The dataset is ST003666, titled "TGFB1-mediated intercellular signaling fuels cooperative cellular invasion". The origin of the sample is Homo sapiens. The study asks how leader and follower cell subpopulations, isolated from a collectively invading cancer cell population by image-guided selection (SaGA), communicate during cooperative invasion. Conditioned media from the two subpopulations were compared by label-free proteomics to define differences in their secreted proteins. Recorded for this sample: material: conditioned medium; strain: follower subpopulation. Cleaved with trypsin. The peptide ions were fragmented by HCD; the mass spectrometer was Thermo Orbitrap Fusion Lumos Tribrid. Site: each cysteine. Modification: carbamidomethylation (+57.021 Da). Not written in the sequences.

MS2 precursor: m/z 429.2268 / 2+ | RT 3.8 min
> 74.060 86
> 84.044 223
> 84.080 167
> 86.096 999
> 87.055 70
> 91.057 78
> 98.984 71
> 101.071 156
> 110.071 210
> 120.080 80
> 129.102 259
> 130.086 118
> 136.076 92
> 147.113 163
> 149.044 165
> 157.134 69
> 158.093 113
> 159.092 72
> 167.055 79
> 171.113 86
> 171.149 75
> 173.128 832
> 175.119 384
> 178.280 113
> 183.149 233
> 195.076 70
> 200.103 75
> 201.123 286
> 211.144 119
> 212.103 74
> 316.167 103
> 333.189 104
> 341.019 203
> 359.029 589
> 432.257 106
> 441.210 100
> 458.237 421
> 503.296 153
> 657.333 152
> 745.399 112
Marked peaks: 175.119 [y1]; 458.237 [y4]; 657.333 [y6]; 201.123 [b2]; 158.093 [y1-17]; 441.210 [y4-17]; 173.128 [a2]; 200.103 [internal AQ]; 84.044 [imm Q-17]; 86.096 [imm L/I]; 101.071 [imm Q]
Plausible peptides:
#1 SLAQPADR (0.35)